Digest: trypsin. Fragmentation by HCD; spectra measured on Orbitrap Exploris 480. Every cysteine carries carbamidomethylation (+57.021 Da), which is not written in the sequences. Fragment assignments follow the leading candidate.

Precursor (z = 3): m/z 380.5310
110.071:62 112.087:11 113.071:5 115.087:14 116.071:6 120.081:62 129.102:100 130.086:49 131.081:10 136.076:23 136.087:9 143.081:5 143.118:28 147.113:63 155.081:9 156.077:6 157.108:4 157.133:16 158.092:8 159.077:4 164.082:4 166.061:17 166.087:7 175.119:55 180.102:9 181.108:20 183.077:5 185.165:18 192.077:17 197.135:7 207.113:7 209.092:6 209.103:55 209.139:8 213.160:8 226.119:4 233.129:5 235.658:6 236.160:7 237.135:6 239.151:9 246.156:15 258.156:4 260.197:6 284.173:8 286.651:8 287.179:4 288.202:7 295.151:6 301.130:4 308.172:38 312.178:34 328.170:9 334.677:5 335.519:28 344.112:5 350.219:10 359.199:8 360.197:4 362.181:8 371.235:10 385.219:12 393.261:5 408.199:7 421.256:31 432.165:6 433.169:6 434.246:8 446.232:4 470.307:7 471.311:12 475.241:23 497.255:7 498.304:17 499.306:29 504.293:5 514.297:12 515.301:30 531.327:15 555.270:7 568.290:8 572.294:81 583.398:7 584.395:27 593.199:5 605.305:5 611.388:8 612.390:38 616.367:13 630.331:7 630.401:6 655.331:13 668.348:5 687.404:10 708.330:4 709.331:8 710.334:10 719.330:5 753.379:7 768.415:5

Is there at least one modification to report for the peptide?
Yes, report oxidation on M5.

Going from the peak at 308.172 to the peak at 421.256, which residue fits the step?
The gap is 113.084, which matches leucine or isoleucine (L/I), residue mass 113.084.

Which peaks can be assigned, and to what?
175.119 = y1, 312.178 = y2, 475.241 = y3, 572.294 = y4, 286.651 = y4^2, 719.330 = y5, 209.103 = b2, 308.172 = b3, 421.256 = b4, 568.290 = b5, 157.108 = y1-H2O, 158.092 = y1-NH3, 295.151 = y2-NH3, 555.270 = y4-NH3, 655.331 = y5-CH4SO, 768.415 = y6-CH4SO, 408.199 = y6-NH3^2, 504.293 = b5-CH4SO, 181.108 = a2, 393.261 = a4, 359.199 = precursor-CH4SO^3, 350.219 = int(HVI), 360.197 = int(VIM[Oxidation]), 497.255 = int(HVIM[Oxidation]), 110.071 = H immonium, 112.087 = R-NH3 immonium, 136.076 = Y immonium

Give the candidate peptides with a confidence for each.
AHVIM[Oxidation]PYHR
Match confidence: 99%